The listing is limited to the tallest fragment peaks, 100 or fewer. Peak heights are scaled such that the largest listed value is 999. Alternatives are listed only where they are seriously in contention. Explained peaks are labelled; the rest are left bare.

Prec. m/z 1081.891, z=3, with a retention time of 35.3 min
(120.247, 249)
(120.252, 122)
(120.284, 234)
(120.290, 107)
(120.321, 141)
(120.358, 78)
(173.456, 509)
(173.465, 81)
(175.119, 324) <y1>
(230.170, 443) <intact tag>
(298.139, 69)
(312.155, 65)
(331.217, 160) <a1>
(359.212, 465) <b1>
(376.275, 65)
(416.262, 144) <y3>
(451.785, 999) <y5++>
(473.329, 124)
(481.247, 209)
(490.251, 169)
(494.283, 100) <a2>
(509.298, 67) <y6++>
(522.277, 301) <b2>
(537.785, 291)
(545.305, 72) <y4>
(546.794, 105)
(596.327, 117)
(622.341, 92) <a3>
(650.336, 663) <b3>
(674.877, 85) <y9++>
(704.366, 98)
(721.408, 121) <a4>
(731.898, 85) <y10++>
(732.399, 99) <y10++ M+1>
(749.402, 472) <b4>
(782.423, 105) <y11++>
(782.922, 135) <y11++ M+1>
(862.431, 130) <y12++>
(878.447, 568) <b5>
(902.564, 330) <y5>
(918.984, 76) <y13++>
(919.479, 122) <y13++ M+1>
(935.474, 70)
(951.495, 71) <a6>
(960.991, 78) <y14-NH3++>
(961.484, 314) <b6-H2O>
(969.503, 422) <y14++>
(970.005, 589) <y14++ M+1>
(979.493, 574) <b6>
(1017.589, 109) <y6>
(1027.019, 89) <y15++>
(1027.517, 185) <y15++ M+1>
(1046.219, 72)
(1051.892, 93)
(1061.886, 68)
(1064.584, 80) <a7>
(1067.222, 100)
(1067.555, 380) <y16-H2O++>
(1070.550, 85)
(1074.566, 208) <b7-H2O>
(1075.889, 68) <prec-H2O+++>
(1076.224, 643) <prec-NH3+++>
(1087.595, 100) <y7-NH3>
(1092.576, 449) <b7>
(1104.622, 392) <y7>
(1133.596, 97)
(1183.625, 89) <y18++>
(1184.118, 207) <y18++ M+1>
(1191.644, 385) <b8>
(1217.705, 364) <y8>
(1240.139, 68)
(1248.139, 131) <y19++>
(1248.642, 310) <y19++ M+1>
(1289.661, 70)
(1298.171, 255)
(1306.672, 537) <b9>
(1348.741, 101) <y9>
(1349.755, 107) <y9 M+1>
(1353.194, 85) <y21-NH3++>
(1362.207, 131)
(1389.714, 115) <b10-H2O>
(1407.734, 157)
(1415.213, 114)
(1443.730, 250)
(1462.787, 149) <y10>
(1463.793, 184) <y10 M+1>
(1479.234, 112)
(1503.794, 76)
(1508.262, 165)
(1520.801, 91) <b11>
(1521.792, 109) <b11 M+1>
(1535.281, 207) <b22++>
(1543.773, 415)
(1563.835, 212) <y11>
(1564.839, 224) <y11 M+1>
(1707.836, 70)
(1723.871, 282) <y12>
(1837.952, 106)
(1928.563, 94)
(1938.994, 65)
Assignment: [+229.1629]-EYQVETIVDTLC[+57.0215]TNMLSDK[+229.1629]EQLR, probability 0.99
Mods: a TMT 6/10/11-plex tag on the N-terminus, carbamidomethylation on C12 and a TMT 6/10/11-plex tag on K19
Molecular formula: C133[13C]8H233N33[15N]2O47S2
Share of listed intensity explained: 73%
From protein: Cullin-associated NEDD8-dissociated protein 1 (CAND1, Q86VP6)
Position in protein: 81-103
Taxon: Homo sapiens
Residues whose order the peaks leave open: Q21-L22

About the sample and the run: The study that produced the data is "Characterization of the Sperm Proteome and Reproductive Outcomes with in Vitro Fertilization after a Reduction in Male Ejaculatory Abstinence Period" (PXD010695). In terms of species, the sample is from Homo sapiens. Experimental condition: material: sperm from semen; clinical group: normal. The digest was prepared with trypsin. Instrument used: Orbitrap Fusion. Fragmentation used: HCD.